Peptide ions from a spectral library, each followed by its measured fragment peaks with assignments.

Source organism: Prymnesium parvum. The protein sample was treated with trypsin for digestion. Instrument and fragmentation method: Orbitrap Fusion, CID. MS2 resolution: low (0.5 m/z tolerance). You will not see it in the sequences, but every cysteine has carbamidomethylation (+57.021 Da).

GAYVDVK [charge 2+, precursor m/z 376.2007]
129.03 (25) b2 | 129.43 (1) | 136.11 (10) Imm-Y | 147.14 (2) y1 | 246.18 (23) y2 | 247.11 (5) |
277.30 (1) | 292.15 (14) b3 | 312.16 (43) y5^2 | 312.51 (2) | 312.85 (1) | 347.69 (2) |
358.12 (4) | 360.16 (1) | 361.17 (9) y3 | 363.21 (2) | 367.19 (9) precursor-H2O^2 | 391.22 (5) b4 |
425.22 (2) | 459.91 (2) | 460.36 (28) y4 | 506.22 (15) b5 | 605.35 (3) | 622.69 (2) |
623.39 (100) y5
Probability: 0.99